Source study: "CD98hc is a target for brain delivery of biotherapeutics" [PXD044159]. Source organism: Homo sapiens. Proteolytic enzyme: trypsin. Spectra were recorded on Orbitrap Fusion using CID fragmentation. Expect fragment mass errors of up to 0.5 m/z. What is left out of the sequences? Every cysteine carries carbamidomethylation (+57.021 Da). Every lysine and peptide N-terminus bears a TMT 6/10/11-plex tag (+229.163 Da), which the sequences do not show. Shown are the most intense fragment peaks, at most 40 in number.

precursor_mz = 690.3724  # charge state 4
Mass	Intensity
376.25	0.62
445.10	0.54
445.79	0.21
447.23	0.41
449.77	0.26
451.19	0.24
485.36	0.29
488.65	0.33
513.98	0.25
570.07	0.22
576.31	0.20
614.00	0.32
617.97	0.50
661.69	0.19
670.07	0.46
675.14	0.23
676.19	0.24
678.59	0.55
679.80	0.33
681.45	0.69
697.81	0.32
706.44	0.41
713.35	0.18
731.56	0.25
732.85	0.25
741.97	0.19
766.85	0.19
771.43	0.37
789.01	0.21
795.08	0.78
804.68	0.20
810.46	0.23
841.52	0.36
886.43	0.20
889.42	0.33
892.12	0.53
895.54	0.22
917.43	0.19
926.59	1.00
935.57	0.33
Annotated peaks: y1 +K at 376.25, y2 +A at 447.23, y3 +E at 576.31, y6 +PTD at 889.42, y13^2+ at 766.85, y14^2+ +S at 810.46, y16^2+ +GI at 895.54, b12^2+ at 706.44, b13^2+ +A at 741.97, b15^2+ +QA at 841.52, b16^2+ +T at 892.12, b17^2+ +S at 935.57, y16-18^2+ at 886.43, b13-18^2+ at 732.85, b17-18^2+ at 926.59
Sequence: QVQEAIAGISNAAQATSPTDEAK (90%)
Mods: only the fixed ones | Error: +2.0 ppm | Matched intensity: 40% | Protein match: Catenin alpha-2 (CTNNA2, P26232) | Position in protein: 246-268 | Taxon: Homo sapiens | Precursor neutral mass: 2757.460 Da | Residues the ladder does not order: Q1-A7, G8-I9, N11-A12, Q14-A15, P18-D20